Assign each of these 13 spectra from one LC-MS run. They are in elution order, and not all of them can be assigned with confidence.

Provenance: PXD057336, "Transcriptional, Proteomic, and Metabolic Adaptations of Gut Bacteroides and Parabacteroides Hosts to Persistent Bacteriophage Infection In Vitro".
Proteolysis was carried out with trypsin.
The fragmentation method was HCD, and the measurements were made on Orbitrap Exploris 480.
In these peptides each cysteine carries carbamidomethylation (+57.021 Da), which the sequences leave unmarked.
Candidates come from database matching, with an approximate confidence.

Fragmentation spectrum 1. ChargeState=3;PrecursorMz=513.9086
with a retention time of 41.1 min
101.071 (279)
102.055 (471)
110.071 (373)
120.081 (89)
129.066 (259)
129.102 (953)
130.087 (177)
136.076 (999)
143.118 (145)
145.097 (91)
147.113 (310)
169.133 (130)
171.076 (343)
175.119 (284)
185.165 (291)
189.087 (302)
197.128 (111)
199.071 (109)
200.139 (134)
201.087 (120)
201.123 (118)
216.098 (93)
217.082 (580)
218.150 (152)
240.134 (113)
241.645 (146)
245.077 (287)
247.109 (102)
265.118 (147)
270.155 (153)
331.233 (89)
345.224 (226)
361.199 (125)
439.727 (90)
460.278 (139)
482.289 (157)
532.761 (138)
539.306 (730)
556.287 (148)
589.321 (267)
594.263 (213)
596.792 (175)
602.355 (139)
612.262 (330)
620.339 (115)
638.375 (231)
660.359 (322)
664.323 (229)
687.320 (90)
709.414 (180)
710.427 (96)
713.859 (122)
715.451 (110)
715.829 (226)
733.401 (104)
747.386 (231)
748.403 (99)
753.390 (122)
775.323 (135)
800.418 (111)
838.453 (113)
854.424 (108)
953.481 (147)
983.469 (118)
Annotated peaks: a1 102.055, y1-H2O 129.102, y1-NH3 130.087, immonium Y 136.076, y1 147.113, y2-H2O 200.139, y2-NH3 201.123, y2 218.150, y3 331.233, y4 460.278, y5 589.321, b6-H2O 612.262, y6 660.359, y7 747.386, b7-H2O 775.323
Candidates, best first:
  EGAEKDYSAEELAK: 99%
Elemental formula: C65H102N16O27
Stretches of unproven order: E1-Y7
Further peaks fit a co-eluting peptide: TDEYSQAHKPVVQQDEAVGHAVR, charge 5, m/z 513.65; its peaks: y1 175.119, b2 217.082, y3 345.224, y5 539.306, y6 638.375, y7 709.414, y8 838.453, y9 953.481

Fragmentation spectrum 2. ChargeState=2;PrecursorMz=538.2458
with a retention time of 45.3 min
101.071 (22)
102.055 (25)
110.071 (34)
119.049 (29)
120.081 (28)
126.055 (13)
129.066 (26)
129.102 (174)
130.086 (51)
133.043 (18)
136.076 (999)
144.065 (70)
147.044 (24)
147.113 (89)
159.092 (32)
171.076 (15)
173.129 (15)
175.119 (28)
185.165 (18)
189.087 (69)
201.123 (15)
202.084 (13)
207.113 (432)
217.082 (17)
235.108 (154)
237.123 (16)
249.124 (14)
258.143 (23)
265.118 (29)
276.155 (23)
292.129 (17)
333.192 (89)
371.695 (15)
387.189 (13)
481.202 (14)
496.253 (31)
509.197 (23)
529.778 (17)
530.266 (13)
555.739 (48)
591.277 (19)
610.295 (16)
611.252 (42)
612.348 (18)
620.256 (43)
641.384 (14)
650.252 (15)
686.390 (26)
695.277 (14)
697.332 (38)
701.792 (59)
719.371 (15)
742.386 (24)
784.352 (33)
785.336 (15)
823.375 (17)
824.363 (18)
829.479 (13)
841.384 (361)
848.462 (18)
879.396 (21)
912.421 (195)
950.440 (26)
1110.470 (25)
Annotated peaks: int AG-CO 101.071, int AG 129.066, y1-H2O 129.102, y1-NH3 130.086, immonium Y 136.076, y1 147.113, immonium W 159.092, int SN 202.084, a2 207.113, b2 235.108, b3 292.129, y2 333.192, y3 496.253, y4 610.295, y5 697.332, y7-H2O 823.375, y7-NH3 824.363, y7 841.384, y8 912.421
Candidates, best first:
  YAGSSNYWK: 99%
Elemental formula: C50H66N12O15
Stretches of unproven order: none

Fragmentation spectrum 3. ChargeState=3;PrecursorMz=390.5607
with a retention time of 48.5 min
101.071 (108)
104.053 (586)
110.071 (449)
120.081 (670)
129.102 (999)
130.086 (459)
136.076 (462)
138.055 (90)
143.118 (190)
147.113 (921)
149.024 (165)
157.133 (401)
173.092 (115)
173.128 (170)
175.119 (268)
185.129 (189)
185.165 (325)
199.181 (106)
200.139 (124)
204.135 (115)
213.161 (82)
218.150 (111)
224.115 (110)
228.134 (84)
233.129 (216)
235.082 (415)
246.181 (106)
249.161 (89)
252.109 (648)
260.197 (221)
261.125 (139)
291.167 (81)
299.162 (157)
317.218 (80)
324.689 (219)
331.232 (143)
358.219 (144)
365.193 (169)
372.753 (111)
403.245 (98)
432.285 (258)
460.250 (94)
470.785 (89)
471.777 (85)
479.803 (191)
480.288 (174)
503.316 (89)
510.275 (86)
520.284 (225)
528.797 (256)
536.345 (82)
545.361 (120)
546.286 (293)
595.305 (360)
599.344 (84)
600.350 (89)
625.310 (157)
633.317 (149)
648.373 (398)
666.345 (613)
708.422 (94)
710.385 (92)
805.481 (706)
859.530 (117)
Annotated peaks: immonium H 110.071, y1-H2O 129.102, y1-NH3 130.086, immonium Y 136.076, y1 147.113, a2 200.139, b2 228.134, y2 260.197, y3 331.232, b3 365.193, y7++ 403.245, y4 432.285, y8++ 471.777, y9-NH3++ 520.284, y9++ 528.797, y5 545.361, b5 625.310, y6 708.422, y7 805.481
Candidates, best first:
  INHPYLTAIK: 99%
Elemental formula: C55H88N14O14
Stretches of unproven order: none

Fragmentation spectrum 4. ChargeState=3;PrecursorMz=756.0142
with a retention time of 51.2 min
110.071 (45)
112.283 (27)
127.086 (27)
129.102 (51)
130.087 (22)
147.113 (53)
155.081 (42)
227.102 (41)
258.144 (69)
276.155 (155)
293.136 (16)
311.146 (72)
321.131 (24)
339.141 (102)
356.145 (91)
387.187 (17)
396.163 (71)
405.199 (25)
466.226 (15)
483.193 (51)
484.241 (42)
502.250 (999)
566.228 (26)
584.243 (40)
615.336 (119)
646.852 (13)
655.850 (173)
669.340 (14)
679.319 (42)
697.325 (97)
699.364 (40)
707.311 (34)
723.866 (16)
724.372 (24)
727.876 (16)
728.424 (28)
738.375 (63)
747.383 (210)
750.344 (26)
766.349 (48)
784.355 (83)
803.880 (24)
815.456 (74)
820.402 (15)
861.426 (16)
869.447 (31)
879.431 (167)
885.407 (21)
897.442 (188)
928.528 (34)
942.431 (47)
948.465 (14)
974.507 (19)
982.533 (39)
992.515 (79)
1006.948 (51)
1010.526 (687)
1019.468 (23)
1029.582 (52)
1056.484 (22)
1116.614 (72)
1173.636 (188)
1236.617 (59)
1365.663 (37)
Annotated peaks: immonium H 110.071, a2 127.086, b2 155.081, prec-NH3+++ 750.344, y13++ 803.880, y14++ 885.407, y15++ 942.431, y16++ 1006.948, y17++ 1056.484
Candidates, best first:
  GPVENYSDRNHCTDLGLYR: 90%
Elemental formula: C95H144N30O33S
Stretches of unproven order: G1-P2, S7-R19
Further peaks fit a co-eluting peptide: GGSHGSTLSIIPEEK, charge 2, m/z 756.38; its peaks: y1 147.113, y2 276.155, b4 339.141, b5 396.163, y3 405.199, b6 483.193, y4 502.250, b7 584.243, y5 615.336, b8 697.325, y6 728.424, b9 784.355, y7 815.456, b10 897.442, b11 1010.526, y9 1029.582, y10 1116.614, y11 1173.636, b13 1236.617, b14 1365.663

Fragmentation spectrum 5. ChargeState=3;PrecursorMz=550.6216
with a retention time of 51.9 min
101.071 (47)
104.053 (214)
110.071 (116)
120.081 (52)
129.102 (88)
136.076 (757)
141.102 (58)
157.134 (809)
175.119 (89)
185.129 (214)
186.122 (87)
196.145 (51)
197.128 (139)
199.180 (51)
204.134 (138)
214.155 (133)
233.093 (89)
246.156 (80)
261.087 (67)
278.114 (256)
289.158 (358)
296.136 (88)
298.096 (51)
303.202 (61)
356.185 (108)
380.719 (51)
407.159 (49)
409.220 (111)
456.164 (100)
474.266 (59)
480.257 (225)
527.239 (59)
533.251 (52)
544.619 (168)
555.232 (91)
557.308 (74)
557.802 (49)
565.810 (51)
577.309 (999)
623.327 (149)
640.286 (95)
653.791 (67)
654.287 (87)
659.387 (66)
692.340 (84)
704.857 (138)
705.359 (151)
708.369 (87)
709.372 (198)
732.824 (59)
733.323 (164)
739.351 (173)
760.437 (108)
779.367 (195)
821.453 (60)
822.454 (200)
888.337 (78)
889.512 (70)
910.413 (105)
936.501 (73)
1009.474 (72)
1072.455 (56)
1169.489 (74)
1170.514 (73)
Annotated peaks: a1 101.071, immonium Y 136.076, y1 175.119, a2 214.155, y2 246.156, y7++ 380.719, int YDQ 407.159, y4 474.266, prec-H2O+++ 544.619, y10++ 565.810, y11++ 623.327, y6 659.387, y12++ 704.857, y12++ iso1 705.359, y7 760.437
Candidates, best first:
  QIYDQLETGKVEAR: 99%
Elemental formula: C71H116N20O25
Source protein: Dipeptidyl-peptidase 5 (DWX27_00875, A0A3E4KRT0)
Stretches of unproven order: Q1-I2, Q5-E7, G9-K10, V11-E12
Further peaks fit a co-eluting peptide: AIASHCVMSDPASFR, charge 3, m/z 550.26; its peaks: b2 185.129, y3 409.220, b5 480.257, y5 577.309, b6 640.286, y6 692.340, b7 739.351, y7 779.367, y8 910.413, y9 1009.474, b10 1072.455

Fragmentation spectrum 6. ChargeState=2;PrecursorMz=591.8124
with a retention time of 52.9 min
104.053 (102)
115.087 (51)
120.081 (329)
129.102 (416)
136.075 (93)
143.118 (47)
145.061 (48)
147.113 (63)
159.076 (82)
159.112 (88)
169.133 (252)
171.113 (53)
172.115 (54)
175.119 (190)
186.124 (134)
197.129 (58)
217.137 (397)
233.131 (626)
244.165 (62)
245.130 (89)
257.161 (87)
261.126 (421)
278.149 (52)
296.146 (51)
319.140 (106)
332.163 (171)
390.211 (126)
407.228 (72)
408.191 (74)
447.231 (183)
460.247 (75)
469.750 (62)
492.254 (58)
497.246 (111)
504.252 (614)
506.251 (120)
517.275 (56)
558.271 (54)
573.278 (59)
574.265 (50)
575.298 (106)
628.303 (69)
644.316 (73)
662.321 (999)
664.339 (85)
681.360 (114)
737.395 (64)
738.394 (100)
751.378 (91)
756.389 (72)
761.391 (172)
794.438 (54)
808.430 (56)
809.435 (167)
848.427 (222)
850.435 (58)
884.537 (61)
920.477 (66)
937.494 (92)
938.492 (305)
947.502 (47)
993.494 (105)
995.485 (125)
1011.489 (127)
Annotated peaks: immonium M 104.053, immonium F 120.081, y1-H2O 129.102, y1 147.113, y2-H2O 186.124, a2 217.137, b2 245.130, y9++ 469.750, y6-NH3 664.339, y6 681.360, y7 794.438, y9-H2O 920.477, y9 938.492
Candidates, best first:
  MLGSLSFDKGK: 90%
Elemental formula: C52H87N13O16S
Stretches of unproven order: M1-L2, G3-S4, S6-G10
Further peaks fit a co-eluting peptide: M(ox)LAGKPYFSVASGGGTGR, charge 3, m/z 591.30; its peaks: y1 175.119, b2 261.126, b3 332.163, y4 390.211, y5 447.231, y6 504.252, y8 662.321, y9 761.391, y11 995.485, b9 1011.489

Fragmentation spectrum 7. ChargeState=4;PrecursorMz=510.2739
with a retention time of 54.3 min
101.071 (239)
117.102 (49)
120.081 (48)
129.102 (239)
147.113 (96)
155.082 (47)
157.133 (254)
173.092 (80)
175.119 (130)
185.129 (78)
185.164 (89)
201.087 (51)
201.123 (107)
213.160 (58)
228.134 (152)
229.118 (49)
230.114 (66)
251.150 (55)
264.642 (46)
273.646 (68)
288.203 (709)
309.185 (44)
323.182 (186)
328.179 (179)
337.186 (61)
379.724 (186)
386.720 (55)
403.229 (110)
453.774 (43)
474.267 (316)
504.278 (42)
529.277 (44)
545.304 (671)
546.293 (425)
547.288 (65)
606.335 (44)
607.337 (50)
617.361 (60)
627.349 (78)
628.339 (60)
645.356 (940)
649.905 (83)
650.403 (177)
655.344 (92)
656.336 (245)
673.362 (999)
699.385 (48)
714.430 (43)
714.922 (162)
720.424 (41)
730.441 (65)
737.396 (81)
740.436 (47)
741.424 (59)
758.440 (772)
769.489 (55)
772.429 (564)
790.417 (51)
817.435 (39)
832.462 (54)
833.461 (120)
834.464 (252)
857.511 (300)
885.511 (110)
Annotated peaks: a2 173.092, y1 175.119, b2 201.087, y2 288.203, y14+++ 504.278
Candidates, best first:
  AEEVVLM(ox)KGNEAIAHAAIR: 45%
  ARTLPDASLYYKGGAADLR: 20%
  none of these: 35%
More than one peptide fits the precursor and some of the fragments.

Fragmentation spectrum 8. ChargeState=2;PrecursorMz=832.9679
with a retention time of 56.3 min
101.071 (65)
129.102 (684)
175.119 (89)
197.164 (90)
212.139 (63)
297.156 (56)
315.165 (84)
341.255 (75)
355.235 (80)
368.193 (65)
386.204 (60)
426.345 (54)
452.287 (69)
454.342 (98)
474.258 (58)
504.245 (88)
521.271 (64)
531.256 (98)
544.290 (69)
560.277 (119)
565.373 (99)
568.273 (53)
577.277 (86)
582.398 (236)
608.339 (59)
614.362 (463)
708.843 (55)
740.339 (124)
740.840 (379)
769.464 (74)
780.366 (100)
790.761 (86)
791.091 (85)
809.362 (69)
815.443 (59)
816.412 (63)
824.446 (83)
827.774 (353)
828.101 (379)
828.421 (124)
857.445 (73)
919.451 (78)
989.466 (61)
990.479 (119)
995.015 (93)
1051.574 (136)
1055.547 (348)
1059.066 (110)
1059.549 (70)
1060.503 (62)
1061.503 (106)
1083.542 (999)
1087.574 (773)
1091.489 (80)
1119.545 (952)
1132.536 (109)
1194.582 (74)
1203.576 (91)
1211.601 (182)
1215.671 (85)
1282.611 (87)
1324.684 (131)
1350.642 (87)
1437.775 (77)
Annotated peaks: immonium Q 101.071, y1 175.119, b3 341.255, int LLQ 355.235, a4 426.345, int LLQP 452.287, b4 454.342, b5-NH3 565.373, b5 582.398, y6 614.362, y9 857.445, b10 1051.574, y11 1083.542, y12-NH3 1194.582, y12 1211.601, y13 1324.684, y14 1437.775
Candidates, best first:
  KVLLQPEGADPVGSVR: 90%
Elemental formula: C73H125N21O23
Source protein: RHS repeat protein (DWX27_18540, A0AAQ0LKT9)
Stretches of unproven order: K1-V2, P6-E7, G8-D10, P11-V15

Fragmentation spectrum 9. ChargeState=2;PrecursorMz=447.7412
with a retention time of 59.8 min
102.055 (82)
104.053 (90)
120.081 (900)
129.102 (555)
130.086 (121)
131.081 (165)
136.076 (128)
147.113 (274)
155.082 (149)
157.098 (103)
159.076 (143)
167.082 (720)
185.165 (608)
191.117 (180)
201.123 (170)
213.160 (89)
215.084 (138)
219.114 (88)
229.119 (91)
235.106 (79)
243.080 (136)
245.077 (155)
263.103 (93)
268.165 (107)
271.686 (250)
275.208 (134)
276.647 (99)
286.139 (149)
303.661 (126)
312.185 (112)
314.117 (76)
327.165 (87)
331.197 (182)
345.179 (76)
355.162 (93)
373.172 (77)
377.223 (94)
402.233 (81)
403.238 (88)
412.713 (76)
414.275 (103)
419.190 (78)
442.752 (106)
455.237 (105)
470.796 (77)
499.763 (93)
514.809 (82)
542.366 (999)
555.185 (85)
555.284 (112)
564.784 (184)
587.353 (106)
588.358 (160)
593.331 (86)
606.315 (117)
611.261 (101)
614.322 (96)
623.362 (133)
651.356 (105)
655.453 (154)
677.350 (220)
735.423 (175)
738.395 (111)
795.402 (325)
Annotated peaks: immonium M 104.053, immonium F 120.081, a2 129.102, y1-NH3 130.086, y1 147.113, b2 157.098, y5++ 312.185, y3 377.223, b4 419.190, y5 623.362, y6 738.395, y7 795.402
Candidates, best first:
  VGDFVMVK: 99%
Elemental formula: C41H67N9O11S
Source protein: tRNA-2-methylthio-N(6)-dimethylallyladenosine synthase (miaB, A0A3E4KVE2)
Stretches of unproven order: M6-V7

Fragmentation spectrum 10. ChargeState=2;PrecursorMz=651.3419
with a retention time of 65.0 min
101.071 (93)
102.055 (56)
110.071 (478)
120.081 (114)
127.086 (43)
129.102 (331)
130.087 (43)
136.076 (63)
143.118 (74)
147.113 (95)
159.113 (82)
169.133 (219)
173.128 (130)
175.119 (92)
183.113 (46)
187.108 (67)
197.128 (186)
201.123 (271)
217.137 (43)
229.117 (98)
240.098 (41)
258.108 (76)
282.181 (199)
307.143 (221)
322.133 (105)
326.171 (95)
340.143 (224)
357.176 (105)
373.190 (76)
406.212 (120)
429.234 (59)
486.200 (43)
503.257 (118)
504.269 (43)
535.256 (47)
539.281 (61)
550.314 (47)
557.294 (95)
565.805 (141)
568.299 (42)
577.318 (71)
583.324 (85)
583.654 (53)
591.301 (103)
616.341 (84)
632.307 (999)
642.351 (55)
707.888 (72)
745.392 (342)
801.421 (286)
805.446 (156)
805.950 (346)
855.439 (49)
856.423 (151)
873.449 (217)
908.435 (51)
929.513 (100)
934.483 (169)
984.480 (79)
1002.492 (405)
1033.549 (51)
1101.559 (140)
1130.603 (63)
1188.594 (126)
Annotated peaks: immonium Q 101.071, immonium E 102.055, y1-H2O 129.102, y1-NH3 130.087, y1 147.113, int SV-CO 159.113, a2 173.128, b2-H2O 183.113, int SV 187.108, b2 201.123, int VE 229.117, int EQ-H2O 240.098, int EQ 258.108, b3-H2O 282.181, y2 307.143, int PEV 326.171, int VEQ 357.176, y3 406.212, b4 429.234, int PEVC 486.200, y4 535.256, b5-H2O 539.281, b5 557.294, y5 632.307, y6 745.392, y7-H2O 855.439, y7-NH3 856.423, y7 873.449, y8-H2O 984.480, y8 1002.492, y9 1101.559, y10 1188.594
Candidates, best first:
  LSVEQLPEVCK: 99%
Elemental formula: C56H96N14O19S
Source protein: 1-deoxy-D-xylulose-5-phosphate synthase (dxs, A0AB37M9E9)
Stretches of unproven order: none
Further peaks fit a co-eluting peptide: AMHPVLEELKGQIGEAAR, charge 3, m/z 650.35; its peaks: y1 175.119, b3 340.143, y5 503.257, y6 616.341, y8 801.421, y9 929.513

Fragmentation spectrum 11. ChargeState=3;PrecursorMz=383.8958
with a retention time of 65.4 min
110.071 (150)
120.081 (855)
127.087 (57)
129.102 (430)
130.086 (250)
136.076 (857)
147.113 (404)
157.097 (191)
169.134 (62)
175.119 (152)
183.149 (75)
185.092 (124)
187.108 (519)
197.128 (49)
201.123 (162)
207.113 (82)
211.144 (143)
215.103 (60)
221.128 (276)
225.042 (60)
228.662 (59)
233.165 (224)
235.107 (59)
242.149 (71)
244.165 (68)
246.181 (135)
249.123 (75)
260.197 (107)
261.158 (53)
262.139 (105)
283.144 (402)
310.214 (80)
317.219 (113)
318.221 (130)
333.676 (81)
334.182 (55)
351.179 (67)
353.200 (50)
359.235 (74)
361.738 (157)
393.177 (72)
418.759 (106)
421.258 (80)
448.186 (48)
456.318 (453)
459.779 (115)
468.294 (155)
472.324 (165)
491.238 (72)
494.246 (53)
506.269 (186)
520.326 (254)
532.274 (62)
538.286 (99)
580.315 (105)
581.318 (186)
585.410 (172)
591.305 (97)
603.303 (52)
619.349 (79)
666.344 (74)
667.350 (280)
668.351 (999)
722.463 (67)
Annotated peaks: immonium H 110.071, y1 175.119, a2 187.108, b2 215.103, b5++ 283.144, int VNH 351.179, y6++ 361.738, y7++ 418.759, y8-NH3++ 459.779, y8++ 468.294, y4 472.324, y5 585.410, y6 722.463
Candidates, best first:
  DVVNHLIAIR: 99%
Elemental formula: C51H88N16O14
Stretches of unproven order: D1-V2, I7-I9

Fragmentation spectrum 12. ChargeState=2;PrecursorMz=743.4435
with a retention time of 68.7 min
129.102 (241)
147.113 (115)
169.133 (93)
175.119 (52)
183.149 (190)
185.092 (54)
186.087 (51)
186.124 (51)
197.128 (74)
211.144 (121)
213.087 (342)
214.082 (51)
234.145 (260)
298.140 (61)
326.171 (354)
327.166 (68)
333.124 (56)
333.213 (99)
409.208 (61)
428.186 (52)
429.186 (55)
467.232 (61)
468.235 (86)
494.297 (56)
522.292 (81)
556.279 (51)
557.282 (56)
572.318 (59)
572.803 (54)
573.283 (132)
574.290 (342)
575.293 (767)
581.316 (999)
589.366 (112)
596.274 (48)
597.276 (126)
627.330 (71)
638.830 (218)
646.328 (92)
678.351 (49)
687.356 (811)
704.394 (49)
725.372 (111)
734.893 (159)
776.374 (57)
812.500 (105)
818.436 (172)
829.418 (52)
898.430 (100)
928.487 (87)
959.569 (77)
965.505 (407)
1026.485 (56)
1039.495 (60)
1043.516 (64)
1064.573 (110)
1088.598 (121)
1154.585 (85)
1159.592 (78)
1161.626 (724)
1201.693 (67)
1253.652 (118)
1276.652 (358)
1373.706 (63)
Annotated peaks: a2 129.102, y1 175.119, y7 812.500, y8 959.569, y9 1088.598, y10 1201.693
Candidates, best first:
  VGKLEFPDALLKR: 90%
Elemental formula: C69H116N18O18
Stretches of unproven order: V1-K3, P7-K12

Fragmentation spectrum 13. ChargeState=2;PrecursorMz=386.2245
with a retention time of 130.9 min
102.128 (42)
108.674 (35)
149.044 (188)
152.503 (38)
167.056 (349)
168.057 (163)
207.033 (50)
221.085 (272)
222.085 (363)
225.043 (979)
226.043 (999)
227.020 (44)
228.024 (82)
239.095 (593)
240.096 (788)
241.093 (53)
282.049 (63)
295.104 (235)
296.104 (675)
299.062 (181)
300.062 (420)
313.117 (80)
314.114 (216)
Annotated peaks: b3-H2O 296.104, b3 314.114
Candidates, best first:
  (pyro)-QAMVVLK: 60%
  none of these: 40%